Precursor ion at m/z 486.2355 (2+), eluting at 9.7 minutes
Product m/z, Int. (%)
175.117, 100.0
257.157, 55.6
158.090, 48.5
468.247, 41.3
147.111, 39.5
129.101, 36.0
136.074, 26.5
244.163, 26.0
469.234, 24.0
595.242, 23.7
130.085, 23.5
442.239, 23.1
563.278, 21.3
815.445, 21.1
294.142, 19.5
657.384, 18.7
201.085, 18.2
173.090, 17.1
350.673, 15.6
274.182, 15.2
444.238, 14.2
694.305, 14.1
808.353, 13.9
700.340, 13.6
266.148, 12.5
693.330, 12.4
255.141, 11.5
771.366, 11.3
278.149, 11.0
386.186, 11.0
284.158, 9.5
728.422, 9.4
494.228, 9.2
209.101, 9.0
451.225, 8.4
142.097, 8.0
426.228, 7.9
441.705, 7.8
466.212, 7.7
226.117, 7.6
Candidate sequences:
1. AEAHGEVMK (confidence 99%)
Mods: none
Elemental formula: C40H66N12O14S
Precursor error: +2.3 ppm
Matched intensity: 32%
Cleavages seen: 6 of 8
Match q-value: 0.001
Organism: Mus musculus
Stretches of unproven order: A1-E2, G5-E6
Peaks accounted for: 147.111: y1 | 129.101: y1-H2O | 595.242: b6 | 130.085: y1-NH3 | 563.278: y5 | 201.085: b2 | 173.090: a2 | 350.673: y6^2 | 694.305: b7 | 700.340: y6 | 771.366: y7 | 278.149: y2 | 386.186: y7^2 | 441.705: y8-H2O^2

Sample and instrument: The analysed material came from Mus musculus. Recorded for this sample: material: liver; extract: carbamyl-lysine peptide immunoenrichment. The digesting enzyme was trypsin. Mass spectrometer: Orbitrap Fusion Lumos. Fragmentation method: HCD.